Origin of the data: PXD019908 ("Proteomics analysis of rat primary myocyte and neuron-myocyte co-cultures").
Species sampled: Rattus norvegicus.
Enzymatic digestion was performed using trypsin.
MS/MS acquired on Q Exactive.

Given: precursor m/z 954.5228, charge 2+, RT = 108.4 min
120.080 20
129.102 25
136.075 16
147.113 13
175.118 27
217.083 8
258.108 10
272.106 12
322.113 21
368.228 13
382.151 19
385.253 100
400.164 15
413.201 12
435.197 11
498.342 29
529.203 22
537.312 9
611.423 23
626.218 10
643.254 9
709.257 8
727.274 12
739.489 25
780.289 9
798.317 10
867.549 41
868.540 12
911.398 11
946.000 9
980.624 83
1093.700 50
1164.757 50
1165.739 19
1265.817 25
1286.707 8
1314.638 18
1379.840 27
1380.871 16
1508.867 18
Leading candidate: C(pyrocam)KQENTAILQQLLPLR
ID confidence: 0.75
Neutral mass: 1907.031 Da
Peak assignments:
120.080 20 ?
129.102 25 ?
136.075 16 ?
147.113 13 ?
175.118 27 y1+
217.083 8 ?
258.108 10 QE internal
272.106 12 b2+
322.113 21 ?
368.228 13 y3-NH3+
382.151 19 b3-H2O+
385.253 100 y3+
400.164 15 b3+
413.201 12 ?
435.197 11 ?
498.342 29 y4+
529.203 22 b4+
537.312 9 ?
611.423 23 y5+
626.218 10 b5-NH3+
643.254 9 b5+
709.257 8 ?
727.274 12 b6-NH3+
739.489 25 y6+
780.289 9 ?
798.317 10 b7-NH3+
867.549 41 y7+
868.540 12 ?
911.398 11 b8-NH3+
946.000 9 parent-NH3++
980.624 83 y8+
1093.700 50 y9+
1164.757 50 y10+
1165.739 19 ?
1265.817 25 y11+
1286.707 8 ?
1314.638 18 ?
1379.840 27 y12+
1380.871 16 ?
1508.867 18 y13+